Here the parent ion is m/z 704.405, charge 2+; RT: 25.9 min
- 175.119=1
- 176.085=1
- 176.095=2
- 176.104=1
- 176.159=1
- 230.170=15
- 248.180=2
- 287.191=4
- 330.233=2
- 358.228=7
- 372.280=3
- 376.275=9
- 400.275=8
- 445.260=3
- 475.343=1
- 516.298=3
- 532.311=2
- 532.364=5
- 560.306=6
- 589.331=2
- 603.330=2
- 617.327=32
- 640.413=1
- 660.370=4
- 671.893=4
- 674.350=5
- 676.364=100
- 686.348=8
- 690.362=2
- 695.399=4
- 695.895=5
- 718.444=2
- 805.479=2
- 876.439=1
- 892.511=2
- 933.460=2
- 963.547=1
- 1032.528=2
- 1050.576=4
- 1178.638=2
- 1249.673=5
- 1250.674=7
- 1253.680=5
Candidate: (tmt)-QSASSWGVK(tmt)
Confidence: secure, 99%
Modifications: a TMT 6/10/11-plex tag on the N-terminus and a TMT 6/10/11-plex tag on K9 | Chemical formula: C57[13C]8H104N14[15N]2O18 | Backbone bonds with an ion: 8 of 8 | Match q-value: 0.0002 | Protein: Periplasmic chaperone PpiD (DQK91_00200, A0A6P1ZM27) | Protein positions: 7-15 | Taxon: Oceanidesulfovibrio marinus | Residues whose order the peaks leave open: none
Matched peaks:
- 175.119=1 (none)
- 176.085=1 (none)
- 176.095=2 (none)
- 176.104=1 (none)
- 176.159=1 (none)
- 230.170=15 (cleaved tag)
- 248.180=2 (none)
- 287.191=4 (none)
- 330.233=2 (a1)
- 358.228=7 (b1)
- 372.280=3 (none)
- 376.275=9 (y1)
- 400.275=8 (none)
- 445.260=3 (b2)
- 475.343=1 (y2)
- 516.298=3 (b3)
- 532.311=2 (none)
- 532.364=5 (y3)
- 560.306=6 (none)
- 589.331=2 (none)
- 603.330=2 (b4)
- 617.327=32 (none)
- 640.413=1 (none)
- 660.370=4 (none)
- 671.893=4 (none)
- 674.350=5 (none)
- 676.364=100 (none)
- 686.348=8 (none)
- 690.362=2 (b5)
- 695.399=4 (parent-H2O^2+)
- 695.895=5 (parent-NH3^2+)
- 718.444=2 (y4)
- 805.479=2 (y5)
- 876.439=1 (b6)
- 892.511=2 (y6)
- 933.460=2 (b7)
- 963.547=1 (y7)
- 1032.528=2 (b8)
- 1050.576=4 (y8)
- 1178.638=2 (none)
- 1249.673=5 (none)
- 1250.674=7 (none)
- 1253.680=5 (none)

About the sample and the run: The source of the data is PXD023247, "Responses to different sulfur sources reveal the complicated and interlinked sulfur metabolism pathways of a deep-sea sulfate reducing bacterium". Sample: Oceanidesulfovibrio marinus. Sample conditions: run type: fraction series; strain: CS1; material: cells. Proteins were digested with trypsin. Instrument: Q Exactive Plus; fragmentation: HCD.